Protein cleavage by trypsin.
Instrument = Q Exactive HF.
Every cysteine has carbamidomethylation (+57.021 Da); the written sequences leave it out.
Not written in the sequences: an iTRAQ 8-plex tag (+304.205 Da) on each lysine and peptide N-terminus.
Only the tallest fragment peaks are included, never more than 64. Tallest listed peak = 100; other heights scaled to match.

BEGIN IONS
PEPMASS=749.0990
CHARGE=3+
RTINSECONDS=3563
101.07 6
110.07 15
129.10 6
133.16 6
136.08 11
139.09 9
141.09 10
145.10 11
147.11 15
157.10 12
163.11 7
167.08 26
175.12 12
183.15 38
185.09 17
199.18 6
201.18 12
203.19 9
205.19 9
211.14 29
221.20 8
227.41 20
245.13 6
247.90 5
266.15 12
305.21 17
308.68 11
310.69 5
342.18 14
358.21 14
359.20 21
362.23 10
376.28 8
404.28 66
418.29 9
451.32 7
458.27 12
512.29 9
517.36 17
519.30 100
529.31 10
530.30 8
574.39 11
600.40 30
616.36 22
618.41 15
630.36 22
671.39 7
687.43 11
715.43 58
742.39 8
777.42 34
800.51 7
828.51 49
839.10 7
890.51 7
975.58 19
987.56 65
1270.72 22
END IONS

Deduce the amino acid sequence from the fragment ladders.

The 3+ precursor at m/z 749.0990 corresponds to a neutral mass of 2244.275 Da.

Reading from the C-terminal end, the y series starts at water plus a proton (19.018):
y1 175.12: +156.10 = R
y3 359.20: +184.08 = a gap that fits P + S (order open)
y4 458.27: +99.07 = V
y5 529.31: +71.04 = A
y6 630.36: +101.05 = T
y7 777.42: +147.06 = F
y8 890.51: +113.09 = L/I
y9 987.56: +97.05 = P
From the final y ion to the full peptide (MH+): 1257.72 = an unassigned stretch

b series, N-terminal residue first, counted from a proton (1.007):
b1 404.28: +403.27 = V with the terminal +304.21
b2 519.30: +115.02 = D
b3 616.36: +97.06 = P
b4 715.43: +99.07 = V
b5 828.51: +113.08 = L/I
b6 975.58: +147.07 = F

The complement of y 987.56 lies 283.15 from b 975.58: a gap that fits P + W (order open)

The steps fix VDPVLF[283.15 Da]PLFTAV[184.08 Da]R, where a mass stands for residues that they leave open. Mass does not tell L from I, so L stands for either.

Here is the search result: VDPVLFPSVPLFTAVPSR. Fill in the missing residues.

283.15: PSV, 283.153 by calculation
184.08: PS, 184.085 by calculation
Total: 2244.282 Da calculated, 2244.275 Da from the precursor.

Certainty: secure
Interpreted peaks: 157.10: PS-CO internal, 167.08: PS-H2O internal, 175.12: y1, 183.15: PL-CO internal, 185.09: PS internal, 211.14: PL internal, 245.13: y2-NH3, 342.18: y3-NH3, 358.21: LFP internal, 359.20: y3, 376.28: a1, 404.28: b1, 458.27: y4, 519.30: b2, 529.31: y5, 530.30: PLFTA internal, 616.36: b3, 630.36: y6, 687.43: a4, 715.43: b4, 777.42: y7, 828.51: b5, 890.51: y8, 975.58: b6, 987.56: y9